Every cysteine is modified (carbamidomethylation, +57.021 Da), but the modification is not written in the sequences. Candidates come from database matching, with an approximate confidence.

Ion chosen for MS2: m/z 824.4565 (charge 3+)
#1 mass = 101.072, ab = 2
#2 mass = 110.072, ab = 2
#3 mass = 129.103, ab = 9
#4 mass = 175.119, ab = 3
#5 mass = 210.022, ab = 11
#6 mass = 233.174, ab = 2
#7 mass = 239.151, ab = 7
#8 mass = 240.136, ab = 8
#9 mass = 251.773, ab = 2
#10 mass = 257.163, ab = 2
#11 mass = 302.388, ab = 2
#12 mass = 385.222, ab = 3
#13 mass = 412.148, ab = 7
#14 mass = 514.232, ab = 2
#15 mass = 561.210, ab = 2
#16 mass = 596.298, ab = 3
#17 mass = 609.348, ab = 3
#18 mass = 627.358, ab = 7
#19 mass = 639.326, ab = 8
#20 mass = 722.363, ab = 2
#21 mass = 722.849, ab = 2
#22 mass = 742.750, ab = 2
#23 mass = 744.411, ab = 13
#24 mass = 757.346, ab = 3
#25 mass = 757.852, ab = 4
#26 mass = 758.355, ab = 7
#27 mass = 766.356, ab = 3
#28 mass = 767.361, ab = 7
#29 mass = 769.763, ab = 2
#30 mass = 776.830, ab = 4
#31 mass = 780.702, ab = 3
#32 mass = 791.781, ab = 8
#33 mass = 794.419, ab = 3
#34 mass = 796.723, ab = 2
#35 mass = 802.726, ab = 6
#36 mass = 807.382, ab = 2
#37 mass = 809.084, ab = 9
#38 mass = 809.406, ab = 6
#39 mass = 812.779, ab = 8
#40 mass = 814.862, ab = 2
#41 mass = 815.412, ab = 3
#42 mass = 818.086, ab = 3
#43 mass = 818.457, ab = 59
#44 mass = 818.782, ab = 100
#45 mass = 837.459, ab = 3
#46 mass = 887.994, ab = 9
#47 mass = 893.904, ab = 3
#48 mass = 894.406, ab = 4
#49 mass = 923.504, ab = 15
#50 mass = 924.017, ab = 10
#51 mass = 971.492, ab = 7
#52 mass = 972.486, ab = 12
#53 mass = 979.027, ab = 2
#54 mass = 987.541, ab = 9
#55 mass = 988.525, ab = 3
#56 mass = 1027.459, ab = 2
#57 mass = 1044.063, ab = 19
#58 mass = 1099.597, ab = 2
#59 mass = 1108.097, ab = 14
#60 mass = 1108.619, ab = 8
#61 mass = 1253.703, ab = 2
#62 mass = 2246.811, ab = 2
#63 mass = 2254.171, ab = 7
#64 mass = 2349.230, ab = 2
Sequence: QKQLQATSVPHPVSRPLNNTQK
Conf.: probable
Molecular formula: C106H179N35O33
Precursor mass error: +2.9 ppm
Bond coverage: 8 of 21
Protein: Aurora kinase A (AURKA, O14965)
Peak labels:
#1 mass = 101.072, ab = 2, ann = a1
#2 mass = 110.072, ab = 2, ann = Imm-H
#3 mass = 129.103, ab = 9, ann = y1-H2O
#4 mass = 175.119, ab = 3, ann = none
#5 mass = 210.022, ab = 11, ann = none
#6 mass = 233.174, ab = 2, ann = none
#7 mass = 239.151, ab = 7, ann = b2-H2O
#8 mass = 240.136, ab = 8, ann = b2-NH3
#9 mass = 251.773, ab = 2, ann = none
#10 mass = 257.163, ab = 2, ann = b2
#11 mass = 302.388, ab = 2, ann = none
#12 mass = 385.222, ab = 3, ann = b3
#13 mass = 412.148, ab = 7, ann = none
#14 mass = 514.232, ab = 2, ann = none
#15 mass = 561.210, ab = 2, ann = none
#16 mass = 596.298, ab = 3, ann = none
#17 mass = 609.348, ab = 3, ann = b5-NH3
#18 mass = 627.358, ab = 7, ann = y11++
#19 mass = 639.326, ab = 8, ann = none
#20 mass = 722.363, ab = 2, ann = none
#21 mass = 722.849, ab = 2, ann = none
#22 mass = 742.750, ab = 2, ann = none
#23 mass = 744.411, ab = 13, ann = y13++
#24 mass = 757.346, ab = 3, ann = none
#25 mass = 757.852, ab = 4, ann = none
#26 mass = 758.355, ab = 7, ann = none
#27 mass = 766.356, ab = 3, ann = none
#28 mass = 767.361, ab = 7, ann = none
#29 mass = 769.763, ab = 2, ann = none
#30 mass = 776.830, ab = 4, ann = none
#31 mass = 780.702, ab = 3, ann = none
#32 mass = 791.781, ab = 8, ann = none
#33 mass = 794.419, ab = 3, ann = none
#34 mass = 796.723, ab = 2, ann = none
#35 mass = 802.726, ab = 6, ann = none
#36 mass = 807.382, ab = 2, ann = none
#37 mass = 809.084, ab = 9, ann = none
#38 mass = 809.406, ab = 6, ann = none
#39 mass = 812.779, ab = 8, ann = none
#40 mass = 814.862, ab = 2, ann = none
#41 mass = 815.412, ab = 3, ann = none
#42 mass = 818.086, ab = 3, ann = none
#43 mass = 818.457, ab = 59, ann = precursor-H2O+++
#44 mass = 818.782, ab = 100, ann = precursor-NH3+++
#45 mass = 837.459, ab = 3, ann = y15++
#46 mass = 887.994, ab = 9, ann = y16++
#47 mass = 893.904, ab = 3, ann = none
#48 mass = 894.406, ab = 4, ann = none
#49 mass = 923.504, ab = 15, ann = y17++
#50 mass = 924.017, ab = 10, ann = none
#51 mass = 971.492, ab = 7, ann = none
#52 mass = 972.486, ab = 12, ann = none
#53 mass = 979.027, ab = 2, ann = y18-NH3++
#54 mass = 987.541, ab = 9, ann = y18++
#55 mass = 988.525, ab = 3, ann = none
#56 mass = 1027.459, ab = 2, ann = none
#57 mass = 1044.063, ab = 19, ann = y19++
#58 mass = 1099.597, ab = 2, ann = y20-NH3++
#59 mass = 1108.097, ab = 14, ann = y20++
#60 mass = 1108.619, ab = 8, ann = none
#61 mass = 1253.703, ab = 2, ann = y11
#62 mass = 2246.811, ab = 2, ann = none
#63 mass = 2254.171, ab = 7, ann = none
#64 mass = 2349.230, ab = 2, ann = none

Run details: Sample species: Homo sapiens. The sample: material: cultured breast cancer cells. Protease for the digest: trypsin. The peptide ions were fragmented by HCD.